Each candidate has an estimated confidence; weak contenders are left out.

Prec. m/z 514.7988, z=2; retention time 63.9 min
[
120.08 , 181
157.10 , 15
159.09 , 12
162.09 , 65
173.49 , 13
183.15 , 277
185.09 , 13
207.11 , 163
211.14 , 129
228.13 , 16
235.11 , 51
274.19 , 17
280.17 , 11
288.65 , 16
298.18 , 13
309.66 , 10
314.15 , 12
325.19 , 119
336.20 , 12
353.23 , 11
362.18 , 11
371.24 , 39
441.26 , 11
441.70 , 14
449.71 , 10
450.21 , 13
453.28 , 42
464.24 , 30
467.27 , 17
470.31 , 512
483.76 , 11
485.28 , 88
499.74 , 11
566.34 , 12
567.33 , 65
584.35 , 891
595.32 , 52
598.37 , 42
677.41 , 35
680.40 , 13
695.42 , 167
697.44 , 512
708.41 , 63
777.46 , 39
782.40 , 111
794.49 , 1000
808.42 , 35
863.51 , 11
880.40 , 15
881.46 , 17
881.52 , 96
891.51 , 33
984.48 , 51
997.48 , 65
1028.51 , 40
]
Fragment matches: 274.19 -> y2 +RV, 470.31 -> y4 +PV, 584.35 -> y5 +N, 697.44 -> y6 +L, 794.49 -> y7 +P, 881.52 -> y8 +S, 441.26 -> y8++, 235.11 -> b2 +FS, 453.28 -> y4-NH3, 567.33 -> y5-NH3, 680.40 -> y6-NH3, 777.46 -> y7-NH3, 863.51 -> y8-H2O, 314.15 -> b3-H2O, 207.11 -> a2, 157.10 -> SP-CO internal, 183.15 -> PL-CO internal, 185.09 -> SP internal, 211.14 -> PL internal, 228.13 -> LN internal, 280.17 -> SPL-H2O internal, 298.18 -> SPL internal, 325.19 -> PLN internal, 353.23 -> PVR internal, 467.27 -> NPVR internal, 677.41 -> PLNPVR internal, 120.08 -> imm(F)
ID: FSPLNPVRV
Certainty: confident, 99%
Formula: C48H77N13O12 | Calculated monoisotopic mass: 1027.5815 Da | Mass error: +1.5 ppm | Backbone bonds with an ion: 6 of 8 | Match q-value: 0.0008 | Residues whose order the peaks leave open: P6-V7, R8-V9

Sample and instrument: The origin of the sample is Homo sapiens. The sample: run type: fraction series; strain: SK-N-MC expressing HLA-A*02:01; material: cells; health: Ewing sarcoma; treatment: untreated; extract: HLA class I peptides (bb7.2 immunoprecipitation); fraction: 1. No protease step here; the peptides were measured undigested. The spectra were recorded on Orbitrap Fusion.